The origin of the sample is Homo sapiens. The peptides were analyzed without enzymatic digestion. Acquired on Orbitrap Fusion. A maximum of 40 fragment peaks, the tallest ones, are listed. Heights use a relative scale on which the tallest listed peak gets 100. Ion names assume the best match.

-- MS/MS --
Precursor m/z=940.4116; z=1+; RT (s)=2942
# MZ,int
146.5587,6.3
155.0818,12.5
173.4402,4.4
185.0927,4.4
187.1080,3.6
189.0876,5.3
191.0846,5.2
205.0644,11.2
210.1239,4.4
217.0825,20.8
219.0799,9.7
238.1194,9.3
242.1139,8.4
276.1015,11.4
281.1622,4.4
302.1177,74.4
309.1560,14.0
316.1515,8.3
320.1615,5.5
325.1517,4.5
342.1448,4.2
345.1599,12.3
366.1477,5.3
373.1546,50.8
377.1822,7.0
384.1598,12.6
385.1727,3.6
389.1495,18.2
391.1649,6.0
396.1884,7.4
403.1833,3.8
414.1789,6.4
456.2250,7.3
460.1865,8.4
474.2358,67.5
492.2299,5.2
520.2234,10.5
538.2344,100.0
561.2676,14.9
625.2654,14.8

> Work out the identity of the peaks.
538.2344 = y5 | 302.1177 = internal PGM(ox) | 474.2358 = y5-CH4SO | 373.1546 = internal PGM(ox)A | 217.0825 = b2 | 389.1495 = internal SPGM(ox) | 561.2676 = y6-CH4SO | 625.2654 = y6 | 384.1598 = y3 | 276.1015 = internal GM(ox)A | 242.1139 = internal SPG | 316.1515 = b3 | 377.1822 = y4-CH4SO | 320.1615 = y3-CH4SO | 189.0876 = a2 | 366.1477 = y3-H2O | 403.1833 = b4 | 385.1727 = b4-H2O

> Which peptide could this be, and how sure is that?
SEVSPGM(ox)AF
Reliability: secure, 99%
Alternative assignments: none found

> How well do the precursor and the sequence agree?
Taking 940.4081 as the calculated m/z, the error equals +3.8 ppm.